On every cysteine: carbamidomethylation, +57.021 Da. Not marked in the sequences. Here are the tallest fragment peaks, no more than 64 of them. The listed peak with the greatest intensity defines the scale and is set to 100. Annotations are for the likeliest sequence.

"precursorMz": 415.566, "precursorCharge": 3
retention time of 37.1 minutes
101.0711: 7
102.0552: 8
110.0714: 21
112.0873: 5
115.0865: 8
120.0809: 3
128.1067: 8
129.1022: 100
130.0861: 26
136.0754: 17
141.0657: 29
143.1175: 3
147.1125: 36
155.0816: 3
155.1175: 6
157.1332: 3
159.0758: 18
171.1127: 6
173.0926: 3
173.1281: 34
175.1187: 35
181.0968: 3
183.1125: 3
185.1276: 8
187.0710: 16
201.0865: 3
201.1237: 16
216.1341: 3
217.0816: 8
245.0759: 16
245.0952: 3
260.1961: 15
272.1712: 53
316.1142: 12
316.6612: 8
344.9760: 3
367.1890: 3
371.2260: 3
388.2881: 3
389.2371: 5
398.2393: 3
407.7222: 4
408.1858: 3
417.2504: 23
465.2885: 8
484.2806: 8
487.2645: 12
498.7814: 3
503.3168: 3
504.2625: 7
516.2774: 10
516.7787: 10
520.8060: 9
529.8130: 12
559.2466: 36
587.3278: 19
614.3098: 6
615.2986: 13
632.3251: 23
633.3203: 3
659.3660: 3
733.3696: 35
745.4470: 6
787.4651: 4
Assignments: y1 +K at 147.1125; y2 +I at 260.1961; y3 +K at 388.2881; y4 +D at 503.3168; y6 +NK at 745.4470; y8(2+) +AL at 465.2885; y9(2+) +E at 529.8130; y10(2+) +D at 587.3278; b2 +AD at 187.0710; b3 +E at 316.1142; y1-18 at 129.1022; y1-17 at 130.0861; y9-18(2+) at 520.8060; a2 at 159.0758; Imm-E at 102.0552
Best candidate: ADEALNKDKIK
How sure: 99%
Theoretical neutral mass: 1243.6772 Da | Share of listed intensity explained: 35% | Backbone bonds with an ion: 8 of 10 | Protein match: DNA mismatch repair protein Msh6 (MSH6, P52701) | Precursor neutral mass: 1243.676 Da

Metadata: Source organism: Homo sapiens. Sample details: strain: primary erythroid progenitor (CFU-E) cells; material: whole cell lysate; clinical group: healthy donor; treatment: unstimulated, growth factor deprived; method: label-free LC-MS/MS, Q Exactive. Digestion of the proteins employed trypsin. MS2 fragmentation method: HCD.